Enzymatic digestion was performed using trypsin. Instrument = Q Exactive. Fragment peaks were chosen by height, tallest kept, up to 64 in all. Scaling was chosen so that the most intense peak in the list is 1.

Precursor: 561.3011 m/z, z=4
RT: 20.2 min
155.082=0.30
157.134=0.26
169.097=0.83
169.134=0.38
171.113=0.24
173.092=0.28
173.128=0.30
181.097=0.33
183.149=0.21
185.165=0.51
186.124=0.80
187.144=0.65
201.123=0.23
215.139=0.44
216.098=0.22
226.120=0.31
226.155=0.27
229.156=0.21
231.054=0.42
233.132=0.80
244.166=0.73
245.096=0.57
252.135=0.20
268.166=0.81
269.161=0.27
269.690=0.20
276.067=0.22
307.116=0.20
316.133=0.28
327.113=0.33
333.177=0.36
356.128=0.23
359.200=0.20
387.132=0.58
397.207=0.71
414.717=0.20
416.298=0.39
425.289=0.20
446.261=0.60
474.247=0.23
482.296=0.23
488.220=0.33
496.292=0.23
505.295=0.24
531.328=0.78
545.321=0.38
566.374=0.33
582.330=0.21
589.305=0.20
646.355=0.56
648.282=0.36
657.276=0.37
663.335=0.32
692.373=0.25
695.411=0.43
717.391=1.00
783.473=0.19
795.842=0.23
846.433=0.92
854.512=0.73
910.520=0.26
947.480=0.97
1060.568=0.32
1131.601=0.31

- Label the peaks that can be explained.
  416.298 -> y3 | 531.328 -> y4 | 646.355 -> y5 | 717.391 -> y6 | 359.200 -> y6²⁺ | 846.433 -> y7 | 947.480 -> y8 | 474.247 -> y8²⁺ | 1060.568 -> y9 | 1131.601 -> y10 | 171.113 -> b2 | 566.374 -> b6 | 695.411 -> b7 | 414.717 -> y7-H2O²⁺ | 268.166 -> int(PAV) | 316.133 -> int(PM[Oxidation]A) | 397.207 -> int(PAVE) | 488.220 -> int(PM[Oxidation]ATA)

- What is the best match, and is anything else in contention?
  1. IGKPAVEPM[Oxidation]ATALTEADDRLK 0.99